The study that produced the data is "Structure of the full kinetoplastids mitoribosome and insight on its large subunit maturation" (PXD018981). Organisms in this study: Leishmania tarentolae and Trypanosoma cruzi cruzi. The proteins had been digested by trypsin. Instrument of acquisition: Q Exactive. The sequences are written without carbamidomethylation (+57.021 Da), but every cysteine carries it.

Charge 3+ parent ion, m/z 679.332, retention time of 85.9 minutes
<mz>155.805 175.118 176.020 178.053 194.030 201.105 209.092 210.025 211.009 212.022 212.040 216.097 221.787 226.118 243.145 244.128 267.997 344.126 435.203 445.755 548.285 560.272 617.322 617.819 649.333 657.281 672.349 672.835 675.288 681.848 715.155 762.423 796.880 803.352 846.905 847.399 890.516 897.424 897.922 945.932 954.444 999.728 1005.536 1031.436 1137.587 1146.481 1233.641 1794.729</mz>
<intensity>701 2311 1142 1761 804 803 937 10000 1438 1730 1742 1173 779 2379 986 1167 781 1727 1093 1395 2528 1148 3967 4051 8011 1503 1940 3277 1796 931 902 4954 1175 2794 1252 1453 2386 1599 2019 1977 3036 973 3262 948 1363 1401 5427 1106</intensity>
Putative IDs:
  KNTTDDQPMDKLTLMER (0.99)
Chemical formula: C83H142N24O31S2
Backbone bonds with an ion: 13 of 16
Neutral mass: 2034.974 Da
Residues the ladder does not order: T4-D5, P8-M9, M15-E16
Ions assigned: 649.333: y5, 1233.641: y10, 762.423: y6, 617.819: y10++ isotope, 617.322: y10++, 672.835: y11-NH3++, 1005.536: y8, 954.444: y16++, 803.352: b7, 548.285: y4, 890.516: y7, 226.118: b2-NH3, 175.118: y1, 897.922: y15++ isotope, 945.932: y16-NH3++, 672.349: y11-H2O++, 675.288: b6, 344.126: PMD internal, 897.424: y15++, 657.281: b6-H2O, 847.399: y14++ isotope, 1146.481: b10, 445.755: y7++, 846.905: y14++, 216.097: NT internal, 244.128: DK internal, 560.272: b5, 435.203: y3, 243.145: b2, 1031.436: b9